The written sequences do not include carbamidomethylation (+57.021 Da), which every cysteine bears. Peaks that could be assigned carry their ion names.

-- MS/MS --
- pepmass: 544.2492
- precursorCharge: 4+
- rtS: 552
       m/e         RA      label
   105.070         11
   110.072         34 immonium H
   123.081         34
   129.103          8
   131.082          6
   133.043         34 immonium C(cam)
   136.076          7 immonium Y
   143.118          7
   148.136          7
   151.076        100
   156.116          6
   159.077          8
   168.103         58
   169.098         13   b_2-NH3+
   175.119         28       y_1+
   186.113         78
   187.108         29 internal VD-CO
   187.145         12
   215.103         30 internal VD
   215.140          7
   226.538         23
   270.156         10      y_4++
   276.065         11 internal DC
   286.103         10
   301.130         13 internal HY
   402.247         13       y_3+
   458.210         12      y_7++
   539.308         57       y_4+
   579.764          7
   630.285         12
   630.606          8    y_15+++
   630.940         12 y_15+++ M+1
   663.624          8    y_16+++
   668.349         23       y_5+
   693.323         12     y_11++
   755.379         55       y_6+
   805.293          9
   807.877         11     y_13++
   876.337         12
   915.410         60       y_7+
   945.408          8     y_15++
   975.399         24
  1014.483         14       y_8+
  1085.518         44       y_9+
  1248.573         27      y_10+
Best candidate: GKVDCTQHYAVCSEHQVR
Assignment confidence: probable, 90%
Not ruled out: -
Mods: only the fixed ones | Elemental formula: C89H140N30O30S2 | Calculated monoisotopic mass: 2172.9793 Da | Matched intensity: 57% | Bonds covered: 13 of 17 | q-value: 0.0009 | Taxon: Mus musculus | Termini: one end was not made by the enzyme

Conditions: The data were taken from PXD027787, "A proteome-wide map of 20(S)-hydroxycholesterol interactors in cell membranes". Sample species: Mus musculus. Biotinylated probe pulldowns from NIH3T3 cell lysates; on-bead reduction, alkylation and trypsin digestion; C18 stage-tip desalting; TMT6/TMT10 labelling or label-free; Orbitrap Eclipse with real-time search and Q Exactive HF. Sample conditions: strain: NIH3T3; material: cell lysate; extract: biotinylated 20(S)-hydroxycholesterol probe pulldown. Enzyme used for proteolysis: trypsin. The method of fragmentation was HCD.